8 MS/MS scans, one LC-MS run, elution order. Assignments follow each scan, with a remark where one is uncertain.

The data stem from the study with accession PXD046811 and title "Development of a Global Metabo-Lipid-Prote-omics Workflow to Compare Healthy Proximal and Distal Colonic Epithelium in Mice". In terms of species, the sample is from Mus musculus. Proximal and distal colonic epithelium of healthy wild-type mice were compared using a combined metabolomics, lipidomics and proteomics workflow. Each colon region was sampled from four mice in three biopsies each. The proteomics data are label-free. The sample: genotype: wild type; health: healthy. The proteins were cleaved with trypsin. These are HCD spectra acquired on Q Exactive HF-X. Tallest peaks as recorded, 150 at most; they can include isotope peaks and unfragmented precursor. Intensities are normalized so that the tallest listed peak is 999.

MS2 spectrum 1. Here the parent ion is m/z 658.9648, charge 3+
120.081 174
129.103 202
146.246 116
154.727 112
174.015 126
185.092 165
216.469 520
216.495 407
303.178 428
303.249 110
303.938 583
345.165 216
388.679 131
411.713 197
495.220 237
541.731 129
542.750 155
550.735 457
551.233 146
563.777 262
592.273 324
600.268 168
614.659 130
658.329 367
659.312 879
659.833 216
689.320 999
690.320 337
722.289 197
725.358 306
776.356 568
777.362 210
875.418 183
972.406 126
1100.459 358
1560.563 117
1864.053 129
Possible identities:
- SPSGERDDAGQVSPSSDQR - 90%
Calculated mass: 1973.8675 Da; Precursor mass error: +2.6 ppm; Explained intensity: 47%; Cleavages seen: 7 of 18; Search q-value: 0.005; Precursor neutral mass: 1973.873 Da; Termini: one end was not made by the enzyme; Stretches of unproven order: S1-P2, S3-G10, S15-D17, Q18-R19
Ion assignments: 303.178 y2, 592.273 y5, 689.320 y6, 345.165 y6++, 776.356 y7, 388.679 y7++, 875.418 y8, 185.092 b2, 972.406 b10, 1100.459 b11, 550.735 b11++, 600.268 b12++, 541.731 b11-H2O++, 551.233 b11++ M+1, 690.320 y6 M+1, 777.362 y7 M+1

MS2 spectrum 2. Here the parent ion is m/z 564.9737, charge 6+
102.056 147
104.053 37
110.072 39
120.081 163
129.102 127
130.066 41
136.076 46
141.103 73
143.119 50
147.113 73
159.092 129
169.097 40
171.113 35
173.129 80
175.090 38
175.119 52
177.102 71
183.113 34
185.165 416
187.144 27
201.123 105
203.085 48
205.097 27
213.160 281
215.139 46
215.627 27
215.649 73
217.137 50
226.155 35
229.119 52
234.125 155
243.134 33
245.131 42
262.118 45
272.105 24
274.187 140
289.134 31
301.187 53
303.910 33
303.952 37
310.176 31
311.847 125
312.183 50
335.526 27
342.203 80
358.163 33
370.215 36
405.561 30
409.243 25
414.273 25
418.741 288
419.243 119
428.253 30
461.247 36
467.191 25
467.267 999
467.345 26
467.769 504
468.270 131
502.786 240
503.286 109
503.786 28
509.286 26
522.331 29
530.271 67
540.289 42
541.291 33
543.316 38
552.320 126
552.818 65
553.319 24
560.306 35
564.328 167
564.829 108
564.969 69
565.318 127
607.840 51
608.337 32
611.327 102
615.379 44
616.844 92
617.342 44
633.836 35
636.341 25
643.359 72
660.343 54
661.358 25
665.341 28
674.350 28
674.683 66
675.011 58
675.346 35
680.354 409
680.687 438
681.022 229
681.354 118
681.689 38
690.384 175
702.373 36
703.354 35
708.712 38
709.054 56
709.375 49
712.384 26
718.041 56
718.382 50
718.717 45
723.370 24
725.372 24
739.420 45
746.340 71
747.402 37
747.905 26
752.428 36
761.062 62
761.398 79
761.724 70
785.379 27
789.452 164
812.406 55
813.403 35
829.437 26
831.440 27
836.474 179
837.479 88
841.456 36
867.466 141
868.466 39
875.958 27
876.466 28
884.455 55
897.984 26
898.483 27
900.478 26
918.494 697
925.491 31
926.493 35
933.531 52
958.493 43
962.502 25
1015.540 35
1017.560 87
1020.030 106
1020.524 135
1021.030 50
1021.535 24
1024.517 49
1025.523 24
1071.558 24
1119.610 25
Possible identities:
- C[+57.0215]KAAVLWELHKPFTIEDIEVAPPKAHEVR at M+1 - 99%
Calculated mass: 3382.7860 Da; Explained intensity: 64%; Cleavages seen: 18 of 28; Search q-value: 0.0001; Precursor neutral mass: 3383.799 Da (M+1 peak); Stretches of unproven order: C1-K2, A3-V5, E8-L9, H10-T14, E16-D17, H26-E27
Ion assignments: 175.119 y1, 274.187 y2, 540.289 y4, 611.327 y5, 739.420 y6, 370.215 y6++, 836.474 y7, 418.741 y7++, 933.531 y8, 467.267 y8++, 311.847 y8+++, 502.786 y9++, 335.526 y9+++, 552.320 y10++, 616.844 y11++, 289.134 b2, 530.271 b5, 643.359 b6, 829.437 b7, 1071.558 b9, 841.456 b14++, 897.984 b15++, 1020.030 b17++, 680.354 b17+++, 718.041 b18+++, 761.062 b19+++, 543.316 y10-H2O++, 607.840 y11-H2O++, 1015.540 y18-H2O++, 272.105 b2-NH3, 812.406 b7-NH3, 141.103 AP-CO internal, 143.119 AV-CO internal, 169.097 AP internal, 171.113 AV internal, 185.165 VL-CO internal, 187.144 TI-CO internal, 201.123 DI-CO internal, 213.160 VL internal, 215.139 TI internal, 226.155 KP internal, 229.119 DI internal, 243.134 EL internal, 342.203 IEV internal, 358.163 IED internal, 660.343 PPKAHE internal, 102.056 Imm-E, 110.072 Imm-H, 120.081 Imm-F, 159.092 Imm-W, 312.183 y8+++ M+1, 419.243 y7++ M+1, 467.769 y8++ M+1, 468.270 y8++ M+2, 503.286 y9++ M+1, 503.786 y9++ M+2, 541.291 y4 M+1, 552.818 y10++ M+1, 553.319 y10++ M+2, 608.337 y11-H2O++ M+1, 617.342 y11++ M+1, 680.687 b17+++ M+1, 681.022 b17+++ M+2, 681.354 b17+++ M+3, 718.382 b18+++ M+1, 718.717 b18+++ M+2, 761.398 b19+++ M+1, 813.403 b7-NH3 M+1, 837.479 y7 M+1, 898.483 b15++ M+1, 1020.524 b17++ M+1, 1021.030 b17++ M+2, 1021.535 b17++ M+3

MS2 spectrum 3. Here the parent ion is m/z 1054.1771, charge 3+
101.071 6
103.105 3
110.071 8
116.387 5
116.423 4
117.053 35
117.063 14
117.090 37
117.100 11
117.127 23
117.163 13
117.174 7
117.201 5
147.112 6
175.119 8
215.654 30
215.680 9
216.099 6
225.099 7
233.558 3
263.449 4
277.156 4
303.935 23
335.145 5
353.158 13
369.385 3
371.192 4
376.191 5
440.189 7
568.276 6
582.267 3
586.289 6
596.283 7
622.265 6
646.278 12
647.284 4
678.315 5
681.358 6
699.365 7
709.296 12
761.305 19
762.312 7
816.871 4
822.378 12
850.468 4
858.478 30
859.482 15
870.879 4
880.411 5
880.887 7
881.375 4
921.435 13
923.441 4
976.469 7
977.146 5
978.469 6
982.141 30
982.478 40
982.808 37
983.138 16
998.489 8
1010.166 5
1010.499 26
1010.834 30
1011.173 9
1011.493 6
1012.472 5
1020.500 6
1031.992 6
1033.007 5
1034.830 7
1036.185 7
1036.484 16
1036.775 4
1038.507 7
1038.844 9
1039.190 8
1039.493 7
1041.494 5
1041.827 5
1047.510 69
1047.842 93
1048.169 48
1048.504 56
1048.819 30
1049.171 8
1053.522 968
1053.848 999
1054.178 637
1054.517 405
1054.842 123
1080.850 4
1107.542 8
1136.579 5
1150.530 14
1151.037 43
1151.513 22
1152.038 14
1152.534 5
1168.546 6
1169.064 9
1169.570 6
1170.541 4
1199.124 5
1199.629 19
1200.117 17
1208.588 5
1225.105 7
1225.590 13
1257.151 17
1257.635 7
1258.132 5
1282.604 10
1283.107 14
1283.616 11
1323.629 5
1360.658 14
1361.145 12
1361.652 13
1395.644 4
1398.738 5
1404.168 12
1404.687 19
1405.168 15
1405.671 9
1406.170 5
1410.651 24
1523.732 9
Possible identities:
- SQHSGVDIC[+57.0215]INNAGMARPDTLLSGSTSGWK at M+1 - 70%
- another sequence or form - 30%
Precursor neutral mass: 3159.509 Da (M+1 peak)
Ion assignments: 147.112 y1, 1136.579 y11, 1031.992 y20++, 1168.546 y22++, 1225.105 y23++, 1282.604 y24++, 1360.658 y26++, 1404.168 y27++, 982.141 y28+++, 216.099 b2, 353.158 b3, 440.189 b4, 596.283 b6, 1012.472 b19++, 1323.629 y25-NH3++, 1395.644 y27-NH3++, 335.145 b3-H2O, 1405.168 b28-H2O++, 101.071 Imm-Q, 110.071 Imm-H, 982.478 y28+++ M+1, 982.808 y28+++ M+2, 983.138 y28+++ M+3, 1283.107 y24++ M+1, 1283.616 y24++ M+2, 1405.671 b28-H2O++ M+1, 1406.170 b28-H2O++ M+2

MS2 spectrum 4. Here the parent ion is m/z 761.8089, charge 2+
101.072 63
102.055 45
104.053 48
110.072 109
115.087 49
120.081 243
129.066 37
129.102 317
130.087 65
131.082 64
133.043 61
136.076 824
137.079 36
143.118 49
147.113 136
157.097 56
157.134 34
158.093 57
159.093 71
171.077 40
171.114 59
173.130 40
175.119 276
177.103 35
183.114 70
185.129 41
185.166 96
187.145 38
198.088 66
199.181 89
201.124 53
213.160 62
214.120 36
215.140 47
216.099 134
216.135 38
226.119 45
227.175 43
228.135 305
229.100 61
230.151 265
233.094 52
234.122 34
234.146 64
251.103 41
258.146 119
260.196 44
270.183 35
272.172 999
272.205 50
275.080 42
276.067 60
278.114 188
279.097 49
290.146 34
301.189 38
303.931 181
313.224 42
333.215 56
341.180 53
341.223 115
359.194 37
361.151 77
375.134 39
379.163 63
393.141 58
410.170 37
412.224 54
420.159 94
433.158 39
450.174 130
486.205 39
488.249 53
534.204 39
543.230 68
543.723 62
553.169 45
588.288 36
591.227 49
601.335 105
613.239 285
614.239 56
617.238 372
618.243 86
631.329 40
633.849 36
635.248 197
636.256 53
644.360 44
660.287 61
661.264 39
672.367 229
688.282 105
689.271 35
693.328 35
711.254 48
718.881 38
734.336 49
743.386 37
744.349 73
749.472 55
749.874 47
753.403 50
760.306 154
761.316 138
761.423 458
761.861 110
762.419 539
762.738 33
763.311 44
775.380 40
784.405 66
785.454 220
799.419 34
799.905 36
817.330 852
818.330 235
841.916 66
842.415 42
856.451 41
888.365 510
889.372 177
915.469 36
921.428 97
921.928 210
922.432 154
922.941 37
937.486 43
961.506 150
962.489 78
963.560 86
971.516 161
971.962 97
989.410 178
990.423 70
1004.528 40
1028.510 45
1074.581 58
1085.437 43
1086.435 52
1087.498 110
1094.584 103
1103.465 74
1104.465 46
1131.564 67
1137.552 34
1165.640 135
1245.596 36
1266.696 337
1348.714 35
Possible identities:
- C[+39.9949]IYNTAGFYC[+57.0215]DR - 70%
- another sequence or form - 30%
Precursor neutral mass: 1521.603 Da
Ion assignments: 175.119 y1, 290.146 y2, 450.174 y3, 613.239 y4, 817.330 y6, 888.365 y7, 989.410 y8, 1103.465 y9, 420.159 b3, 534.204 b4, 635.248 b5, 158.093 y1-NH3, 486.205 y8-H2O++, 1085.437 y9-H2O, 1086.435 y9-NH3, 543.230 y9-H2O++, 543.723 y9-NH3++, 617.238 b5-H2O, 688.282 b6-H2O, 229.100 a2, 361.151 YNT-H2O internal, 379.163 YNT internal, 120.081 Imm-F, 133.043 Imm-C(cam), 136.076 Imm-Y, 137.079 Imm-Y M+1, 614.239 y4 M+1, 618.243 b5-H2O M+1, 636.256 b5 M+1, 818.330 y6 M+1, 889.372 y7 M+1, 1104.465 y9 M+1

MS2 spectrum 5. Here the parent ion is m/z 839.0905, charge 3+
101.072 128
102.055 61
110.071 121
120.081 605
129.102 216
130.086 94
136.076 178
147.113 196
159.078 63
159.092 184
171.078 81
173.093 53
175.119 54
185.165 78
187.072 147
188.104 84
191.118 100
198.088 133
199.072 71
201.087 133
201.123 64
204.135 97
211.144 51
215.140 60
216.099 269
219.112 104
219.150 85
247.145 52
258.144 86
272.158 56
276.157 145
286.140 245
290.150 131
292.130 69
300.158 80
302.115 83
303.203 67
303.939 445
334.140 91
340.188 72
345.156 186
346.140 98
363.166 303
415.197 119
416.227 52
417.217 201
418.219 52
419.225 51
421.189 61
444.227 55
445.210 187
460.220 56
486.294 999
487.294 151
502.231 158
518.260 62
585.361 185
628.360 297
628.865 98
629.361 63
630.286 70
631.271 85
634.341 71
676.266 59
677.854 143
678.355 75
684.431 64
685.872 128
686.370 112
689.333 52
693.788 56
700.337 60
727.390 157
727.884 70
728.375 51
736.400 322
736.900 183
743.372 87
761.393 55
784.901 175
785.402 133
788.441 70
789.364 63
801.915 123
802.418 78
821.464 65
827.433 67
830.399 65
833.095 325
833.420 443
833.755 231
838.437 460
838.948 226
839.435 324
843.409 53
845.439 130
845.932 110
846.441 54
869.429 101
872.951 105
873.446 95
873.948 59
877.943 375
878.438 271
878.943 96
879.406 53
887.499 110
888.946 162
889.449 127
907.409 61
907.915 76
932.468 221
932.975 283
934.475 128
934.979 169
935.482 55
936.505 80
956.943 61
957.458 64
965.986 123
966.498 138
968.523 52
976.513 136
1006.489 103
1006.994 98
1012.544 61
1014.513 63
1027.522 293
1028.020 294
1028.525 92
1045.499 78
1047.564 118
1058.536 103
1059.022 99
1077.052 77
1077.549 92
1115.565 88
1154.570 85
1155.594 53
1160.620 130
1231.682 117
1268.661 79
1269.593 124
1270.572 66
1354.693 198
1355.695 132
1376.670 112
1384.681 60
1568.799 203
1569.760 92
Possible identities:
- QSFVGEIWDVSLW[+31.9898]DHVVPLEK - 90%
Calculated mass: 2514.2431 Da; Precursor mass error: +2.6 ppm; Explained intensity: 52%; Cleavages seen: 16 of 20; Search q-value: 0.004; Precursor neutral mass: 2514.250 Da; Stretches of unproven order: Q1-S2, G5-E6, D14-H15, P18-L19
Ion assignments: 147.113 y1, 276.157 y2, 486.294 y4, 585.361 y5, 684.431 y6, 936.505 y8, 1154.570 y9, 634.341 y10++, 1354.693 y11, 677.854 y11++, 727.390 y12++, 1568.799 y13, 784.901 y13++, 877.943 y14++, 934.475 y15++, 1027.522 y17++, 1077.052 y18++, 216.099 b2, 363.166 b3, 761.393 b7, 129.102 y1-H2O, 130.086 y1-NH3, 258.144 y2-H2O, 869.429 y14-NH3++, 198.088 b2-H2O, 199.072 b2-NH3, 345.156 b3-H2O, 346.140 b3-NH3, 444.227 b4-H2O, 445.210 b4-NH3, 502.231 b5-NH3, 630.286 b6-H2O, 631.271 b6-NH3, 743.372 b7-H2O, 907.409 b15-H2O++, 907.915 b15-NH3++, 956.943 b16-H2O++, 1006.489 b17-H2O++, 101.072 a1, 188.104 a2, 833.095 prec-H2O+++, 159.078 GE-CO internal, 187.072 GE internal, 201.123 SL internal, 211.144 PL internal, 219.150 FV-CO internal, 247.145 FV internal, 286.140 VGE internal, 300.158 GEI internal, 302.115 WD internal, 340.188 PLE internal, 415.197 IWD internal, 518.260 VSLW[+31.9898] internal, 102.055 Imm-E, 110.071 Imm-H, 120.081 Imm-F, 159.092 Imm-W, 487.294 y4 M+1, 678.355 y11++ M+1, 785.402 y13++ M+1, 878.438 y14++ M+1, 878.943 y14++ M+2, 934.979 y15++ M+1, 935.482 y15++ M+2, 1006.994 b17-H2O++ M+1, 1028.020 y17++ M+1, 1028.525 y17++ M+2, 1077.549 y18++ M+1, 1355.695 y11 M+1

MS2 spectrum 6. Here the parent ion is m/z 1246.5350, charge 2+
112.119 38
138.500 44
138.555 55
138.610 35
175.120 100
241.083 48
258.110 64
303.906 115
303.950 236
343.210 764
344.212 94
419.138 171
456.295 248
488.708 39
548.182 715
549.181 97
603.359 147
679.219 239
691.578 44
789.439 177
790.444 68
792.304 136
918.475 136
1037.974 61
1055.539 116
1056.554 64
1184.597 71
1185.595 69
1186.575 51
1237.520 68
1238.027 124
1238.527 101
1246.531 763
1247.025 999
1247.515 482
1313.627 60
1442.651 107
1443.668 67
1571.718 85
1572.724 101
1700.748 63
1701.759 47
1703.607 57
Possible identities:
- C[+57.0215]FQ[-17.0265]EMLEEEEEHEWFIPAR - 75%
- another sequence or form - 25%
Precursor neutral mass: 2491.055 Da
Ion assignments: 175.120 y1, 343.210 y3, 456.295 y4, 603.359 y5, 789.439 y6, 918.475 y7, 1055.539 y8, 1184.597 y9, 1313.627 y10, 1442.651 y11, 1571.718 y12, 1700.748 y13, 419.138 b3, 548.182 b4, 679.219 b5, 792.304 b6, 1703.607 b13, 1237.520 prec-H2O++, 1238.027 prec-NH3++, 1246.531 prec++, 241.083 Q[-17.0265]E internal, 344.212 y3 M+1, 549.181 b4 M+1, 790.444 y6 M+1, 1185.595 y9 M+1, 1238.527 prec-NH3++ M+1, 1247.025 prec++ M+1, 1572.724 y12 M+1, 1701.759 y13 M+1

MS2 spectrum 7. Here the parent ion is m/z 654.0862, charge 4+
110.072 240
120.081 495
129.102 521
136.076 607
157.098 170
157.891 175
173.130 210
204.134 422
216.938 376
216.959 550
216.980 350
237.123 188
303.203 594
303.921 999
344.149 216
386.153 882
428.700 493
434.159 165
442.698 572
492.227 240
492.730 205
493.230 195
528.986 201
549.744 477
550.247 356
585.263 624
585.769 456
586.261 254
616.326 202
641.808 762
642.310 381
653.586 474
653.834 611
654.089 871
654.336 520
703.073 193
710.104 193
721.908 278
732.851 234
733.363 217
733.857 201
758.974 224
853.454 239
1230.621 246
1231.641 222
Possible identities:
- MREC[+57.0215]HGLVDALVTYINHALDVGK at M+2 - 90%
Calculated mass: 2610.3047 Da; Explained intensity: 64%; Cleavages seen: 9 of 22; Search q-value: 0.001; Precursor neutral mass: 2612.316 Da (M+2 peak); Stretches of unproven order: M1-G6, V12-I15, N16-D20, G22-K23
Ion assignments: 204.134 y2, 303.203 y3, 853.454 y8, 721.908 y13++, 386.153 b6++, 442.698 b7++, 492.227 b8++, 549.744 b9++, 585.263 b10++, 641.808 b11++, 129.102 y1-H2O, 1231.641 y22-H2O++, 732.851 b13-H2O++, 653.586 prec++++, 157.098 VG internal, 110.072 Imm-H, 136.076 Imm-Y, 492.730 b8++ M+1, 493.230 b8++ M+2, 550.247 b9++ M+1, 585.769 b10++ M+1, 642.310 b11++ M+1, 653.834 prec++++ M+1, 654.089 prec++++ M+2, 654.336 prec++++ M+3

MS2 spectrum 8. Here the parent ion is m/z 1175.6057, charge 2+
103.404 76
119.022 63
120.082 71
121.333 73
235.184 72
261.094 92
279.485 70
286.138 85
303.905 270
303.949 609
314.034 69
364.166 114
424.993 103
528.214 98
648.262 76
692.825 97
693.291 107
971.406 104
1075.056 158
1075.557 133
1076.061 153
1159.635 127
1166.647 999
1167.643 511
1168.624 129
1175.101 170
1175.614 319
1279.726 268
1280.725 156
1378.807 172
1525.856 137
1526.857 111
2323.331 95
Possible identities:
- EMLGDFMFVIPALQVAHFQR at M+1 - 90%
Calculated mass: 2348.1810 Da; Explained intensity: 51%; Cleavages seen: 6 of 19; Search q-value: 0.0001; Precursor neutral mass: 2349.197 Da (M+1 peak); Stretches of unproven order: E1-M2, L3-F6, P11-R20
Ion assignments: 1166.647 y10, 1279.726 y11, 1378.807 y12, 1525.856 y13, 261.094 b2, 693.291 b6, 971.406 b8, 528.214 b5-H2O, 1175.101 prec++, 120.082 Imm-F, 1167.643 y10 M+1, 1280.725 y11 M+1, 1526.857 y13 M+1